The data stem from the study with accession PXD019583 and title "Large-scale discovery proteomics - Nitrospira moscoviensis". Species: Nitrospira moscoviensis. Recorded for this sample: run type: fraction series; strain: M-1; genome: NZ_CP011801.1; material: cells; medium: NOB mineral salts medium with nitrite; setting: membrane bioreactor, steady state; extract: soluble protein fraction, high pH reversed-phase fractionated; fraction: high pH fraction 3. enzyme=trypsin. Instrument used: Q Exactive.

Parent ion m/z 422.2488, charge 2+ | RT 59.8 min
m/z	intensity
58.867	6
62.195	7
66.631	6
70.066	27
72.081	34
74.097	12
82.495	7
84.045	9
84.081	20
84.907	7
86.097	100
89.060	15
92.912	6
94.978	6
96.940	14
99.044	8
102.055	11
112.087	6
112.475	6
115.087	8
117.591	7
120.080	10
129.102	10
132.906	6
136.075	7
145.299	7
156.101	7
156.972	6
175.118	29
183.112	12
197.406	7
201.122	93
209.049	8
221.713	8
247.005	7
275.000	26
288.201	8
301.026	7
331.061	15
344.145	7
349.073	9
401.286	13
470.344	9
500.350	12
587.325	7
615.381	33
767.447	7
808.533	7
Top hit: DLDVLLR (0.98)
Theoretical neutral mass: 842.4862 Da | Error: -3.7 ppm | Matched intensity: 48% | Backbone bonds with an ion: 5 of 6 | From protein: Radical SAM core domain-containing protein (NITMOv2_1687, A0A0K2GBX0) | Organism: Nitrospira moscoviensis | Measured neutral mass: 842.483 Da | Residues the ladder does not order: D1-L2
Fragment annotation:
immonium V	72.081
immonium L/I	86.097
immonium R-NH3	112.087
y1	175.118
a2	201.122
y2	288.201
b3	344.145
y3	401.286
y4	500.350
y5	615.381